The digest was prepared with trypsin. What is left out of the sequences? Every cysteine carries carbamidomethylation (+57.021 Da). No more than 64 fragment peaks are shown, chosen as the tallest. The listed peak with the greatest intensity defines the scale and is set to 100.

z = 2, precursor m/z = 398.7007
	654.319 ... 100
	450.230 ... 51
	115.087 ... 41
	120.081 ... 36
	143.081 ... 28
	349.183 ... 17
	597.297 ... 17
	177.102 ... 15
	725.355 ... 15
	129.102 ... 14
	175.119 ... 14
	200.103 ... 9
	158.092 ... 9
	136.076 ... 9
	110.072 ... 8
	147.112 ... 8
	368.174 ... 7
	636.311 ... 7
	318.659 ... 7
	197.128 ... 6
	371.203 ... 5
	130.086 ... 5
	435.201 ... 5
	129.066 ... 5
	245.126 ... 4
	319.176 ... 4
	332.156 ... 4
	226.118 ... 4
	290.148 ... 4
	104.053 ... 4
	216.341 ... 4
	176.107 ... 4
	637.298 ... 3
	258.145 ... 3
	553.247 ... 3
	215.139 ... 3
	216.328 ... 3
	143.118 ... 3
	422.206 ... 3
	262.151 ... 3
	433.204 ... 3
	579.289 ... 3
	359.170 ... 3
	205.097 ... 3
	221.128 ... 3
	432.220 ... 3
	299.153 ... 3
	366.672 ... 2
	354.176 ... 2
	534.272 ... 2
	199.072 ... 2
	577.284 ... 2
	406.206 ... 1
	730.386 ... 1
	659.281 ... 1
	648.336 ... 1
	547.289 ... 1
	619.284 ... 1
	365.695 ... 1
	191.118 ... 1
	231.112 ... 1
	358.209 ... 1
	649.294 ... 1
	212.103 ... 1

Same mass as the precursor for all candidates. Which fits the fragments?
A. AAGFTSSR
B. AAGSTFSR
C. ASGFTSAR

Answer: A (AAGFTSSR). Per candidate, the matched b and y ions number 10 for A, 8 for B and 2 for C.

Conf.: almost certain, 99%
What each peak is:
175.119 → y_1
262.151 → y_2
349.183 → y_3
450.230 → y_4
597.297 → y_5
299.153 → y_5++
654.319 → y_6
725.355 → y_7
143.081 → b_2
200.103 → b_3
158.092 → y_1-NH3
245.126 → y_2-NH3
332.156 → y_3-NH3
432.220 → y_4-H2O
433.204 → y_4-NH3
579.289 → y_5-H2O
290.148 → y_5-H2O++
636.311 → y_6-H2O
637.298 → y_6-NH3
318.659 → y_6-H2O++
354.176 → y_7-H2O++
115.087 → a_2
129.066 → internal AG
177.102 → internal GF-CO
205.097 → internal GF
120.081 → immonium F